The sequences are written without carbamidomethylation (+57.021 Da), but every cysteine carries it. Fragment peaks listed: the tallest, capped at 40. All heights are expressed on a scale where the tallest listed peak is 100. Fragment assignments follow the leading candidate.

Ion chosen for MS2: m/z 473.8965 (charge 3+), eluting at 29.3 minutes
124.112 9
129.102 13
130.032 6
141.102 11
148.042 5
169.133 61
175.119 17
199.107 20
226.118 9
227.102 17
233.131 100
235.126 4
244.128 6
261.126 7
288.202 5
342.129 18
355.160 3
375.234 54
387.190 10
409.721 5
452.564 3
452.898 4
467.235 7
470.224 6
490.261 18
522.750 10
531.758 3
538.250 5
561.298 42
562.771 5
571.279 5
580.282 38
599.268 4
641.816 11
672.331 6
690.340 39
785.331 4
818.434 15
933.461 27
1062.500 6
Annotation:
y1 175.119
int. PE-CO 199.107
int. PE 227.102
a2 233.131
int. DK 244.128
b2 261.126
y2 288.202
int. PED 342.129
y3 375.234
y10 3+ 387.190
y7 2+ 409.721
p-CH4SO 3+ 452.564
p-CH4SO 3+ isotope 452.898
y8 2+ 467.235
int. PEDK 470.224
y4 490.261
y9-H2O 2+ 522.750
y9 2+ 531.758
b5-CH4SO 538.250
y5 561.298
y10-H2O 2+ 571.279
y10 2+ 580.282
int. PEDKE 599.268
y6-H2O 672.331
y6 690.340
y7 818.434
y8 933.461
y9 1062.500
Proposed sequence: M[+15.9949]LPEDKEADSLR, very high
Modifications: oxidation on M1
Elemental formula: C58H98N16O23S
Mass error: -2.4 ppm
Matched intensity: 78%
Bond coverage: 10 of 11
Protein: Cyclin-dependent kinase 13 (CDK13, Q14004)
Organism: Homo sapiens
Order not fixed by the main ion series: M1-L2

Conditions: Sample from Homo sapiens. Ion dissociation was performed by HCD.